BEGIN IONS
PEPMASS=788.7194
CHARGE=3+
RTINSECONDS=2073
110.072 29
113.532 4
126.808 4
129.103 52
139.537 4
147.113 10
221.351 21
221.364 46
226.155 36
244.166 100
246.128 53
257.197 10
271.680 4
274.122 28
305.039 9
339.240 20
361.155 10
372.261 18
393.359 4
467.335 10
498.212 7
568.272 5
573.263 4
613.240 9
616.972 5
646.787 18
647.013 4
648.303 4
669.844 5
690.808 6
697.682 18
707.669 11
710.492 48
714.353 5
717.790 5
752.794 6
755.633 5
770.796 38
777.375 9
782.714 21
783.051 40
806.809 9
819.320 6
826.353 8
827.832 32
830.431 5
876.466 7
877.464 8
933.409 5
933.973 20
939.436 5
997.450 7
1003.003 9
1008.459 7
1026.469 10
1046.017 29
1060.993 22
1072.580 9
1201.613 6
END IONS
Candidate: C(cam)LSHDGGVLSHESC(cam)DPLKKPK
Certainty: 0.99
Elemental formula: C99H162N30O33S2; Error: +0.1 ppm; Source protein: A disintegrin and metalloproteinase with thrombospondin motifs 1 (ADAMTS1, Q9UHI8); Protein positions: 935-955; Protein's organism: Homo sapiens; Precursor neutral mass: 2363.136 Da; Residues whose order the peaks leave open: C1-L2, G6-V8, S13-D15, P16-K18
Ions assigned: y1 = 147.113; y2 = 244.166; y3 = 372.261; y6 = 710.492; y9 = 1072.580; y10 = 1201.613; y11^2+ = 669.844; y16^2+ = 876.466; y17^2+ = 933.973; y19^2+ = 1046.017; y19^3+ = 697.682; b2 = 274.122; b3 = 361.155; b4 = 498.212; b5 = 613.240; b8 = 826.353; b9 = 939.436; b10 = 1026.469; b12^2+ = 646.787; b15^2+ = 827.832; b19^2+ = 1060.993; y1-H2O = 129.103; y2-H2O = 226.155; b10-H2O = 1008.459; b11-H2O^2+ = 573.263; a2 = 246.128; precursor-H2O^3+ = 782.714; precursor-NH3^3+ = 783.051; int(KK) = 257.197; int(PLK) = 339.240; int(PLKK) = 467.335; H immonium = 110.072

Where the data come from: Source organism: Homo sapiens. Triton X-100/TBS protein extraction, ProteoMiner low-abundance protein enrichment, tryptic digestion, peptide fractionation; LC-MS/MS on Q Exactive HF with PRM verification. Conditions of this sample: material: kidney tissue; method: LC-MS/MS, Q Exactive HF. Protease: trypsin. Spectra were acquired by HCD fragmentation.